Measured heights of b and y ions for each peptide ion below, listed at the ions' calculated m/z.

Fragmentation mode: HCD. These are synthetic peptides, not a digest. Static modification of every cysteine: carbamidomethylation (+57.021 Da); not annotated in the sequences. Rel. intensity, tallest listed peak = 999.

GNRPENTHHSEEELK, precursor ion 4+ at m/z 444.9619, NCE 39
147.113 999 y1
164.590 88 b3^2
172.072 92 b2
260.197 694 y2
328.173 648 b3
389.239 66 y3
425.226 36 b4
436.211 165 y7^2
453.712 29 b8^2
504.741 118 y8^2
518.282 152 y4
522.242 72 b9^2
554.268 276 b5
555.265 109 y9^2
565.758 97 b10^2
630.279 58 b11^2
647.325 111 y5
668.311 169 b6
694.801 52 b12^2
734.357 325 y6
769.359 66 b7
803.384 17 y13^2
871.416 247 y7
906.418 206 b8

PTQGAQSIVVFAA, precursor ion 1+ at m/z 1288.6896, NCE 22
327.166 28 b3
384.188 10 b4
455.225 38 b5
583.283 198 b6
670.315 91 b7
783.400 310 b8
834.472 32 y8
882.468 700 b9
962.531 11 y10
981.536 999 b10
1090.589 23 y11
1128.605 685 b11
1199.642 633 b12

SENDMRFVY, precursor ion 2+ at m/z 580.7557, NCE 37
182.081 544 y1
217.082 477 b2
281.150 50 y2
367.150 75 b6^2
446.152 49 b4
577.192 26 b5
584.319 176 y4
715.360 999 y5
733.293 612 b6
830.387 354 y6
880.362 297 b7
944.429 994 y7
979.430 85 b8
1073.472 36 y8

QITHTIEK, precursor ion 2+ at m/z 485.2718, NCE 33
147.113 291 y1
242.150 112 b2
276.155 85 y2
412.219 98 b7^2
421.243 51 y7^2
728.394 999 y6
841.478 99 y7

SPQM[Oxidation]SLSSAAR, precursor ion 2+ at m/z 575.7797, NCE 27
175.119 68 y1
185.092 181 b2
246.156 57 y2
313.151 83 b3
317.193 60 y3
404.225 162 y4
419.708 10 y8^2
460.186 172 b4
483.737 329 y9^2
491.257 488 y5
532.264 999 y10^2
547.218 66 b5
604.341 212 y6
660.302 48 b6
691.373 539 y7
747.334 20 b7
838.409 387 y8
905.403 4 b9
966.467 269 y9
976.440 15 b10

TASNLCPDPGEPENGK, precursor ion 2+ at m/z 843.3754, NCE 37
147.113 44 y1
173.092 191 b2
204.134 68 y2
260.124 51 b3
318.177 215 y3
374.167 79 b4
414.198 21 y8^2
447.220 43 y4
487.251 172 b5
544.273 999 y5
647.282 19 b6
673.315 43 y6
730.337 48 y7
827.389 942 y8
942.416 50 y9
1039.469 198 y10
1199.500 39 y11

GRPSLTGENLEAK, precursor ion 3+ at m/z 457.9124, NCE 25
147.113 112 y1
214.130 72 b2
218.150 252 y2
256.153 91 b5^2
287.663 31 y5^2
306.677 457 b6^2
335.188 61 b7^2
347.193 138 y3
380.695 43 y7^2
398.215 236 b4
399.709 76 b8^2
431.219 185 y8^2
456.730 38 b9^2
460.277 193 y4
511.299 964 b5
513.272 42 b10^2
574.320 516 y5
612.346 248 b6
669.368 169 b7
703.362 303 y6
760.384 999 y7
798.410 87 b8
861.431 293 y8
912.453 44 b9